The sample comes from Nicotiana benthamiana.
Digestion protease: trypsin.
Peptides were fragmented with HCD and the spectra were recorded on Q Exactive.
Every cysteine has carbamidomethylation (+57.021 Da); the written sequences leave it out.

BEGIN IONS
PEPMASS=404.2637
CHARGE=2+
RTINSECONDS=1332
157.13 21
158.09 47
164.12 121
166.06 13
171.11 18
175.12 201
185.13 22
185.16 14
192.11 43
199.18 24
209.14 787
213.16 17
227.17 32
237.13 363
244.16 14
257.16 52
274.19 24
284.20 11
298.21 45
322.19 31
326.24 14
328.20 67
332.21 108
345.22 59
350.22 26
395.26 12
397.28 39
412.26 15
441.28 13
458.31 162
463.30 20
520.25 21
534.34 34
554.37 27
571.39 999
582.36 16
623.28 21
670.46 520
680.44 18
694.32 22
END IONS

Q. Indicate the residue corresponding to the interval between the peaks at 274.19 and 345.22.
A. A residue mass of 71.04, that of alanine (A), matches the observed gap of 71.03.

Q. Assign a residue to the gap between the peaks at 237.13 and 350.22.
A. Here the gap is 113.09, a match for leucine or isoleucine (L/I) with its residue mass of 113.08.

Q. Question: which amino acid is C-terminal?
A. Arginine, written R.

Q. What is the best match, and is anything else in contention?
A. HVLLAVR
Certainty: very strong, 99%

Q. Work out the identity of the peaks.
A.
* 175.12 = y1+
* 274.19 = y2+
* 345.22 = y3+
* 458.31 = y4+
* 571.39 = y5+
* 670.46 = y6+
* 237.13 = b2+
* 350.22 = b3+
* 463.30 = b4+
* 534.34 = b5+
* 158.09 = y1-NH3+
* 257.16 = y2-NH3+
* 328.20 = y3-NH3+
* 441.28 = y4-NH3+
* 554.37 = y5-NH3+
* 332.21 = b3-H2O+
* 209.14 = a2+
* 395.26 = parent-H2O++
* 157.13 = internal LA-CO
* 171.11 = internal AV
* 185.13 = internal LA
* 185.16 = internal VL-CO
* 199.18 = internal LL-CO
* 213.16 = internal VL
* 227.17 = internal LL
* 284.20 = internal LAV
* 298.21 = internal LLA
* 326.24 = internal VLL
* 397.28 = internal VLLA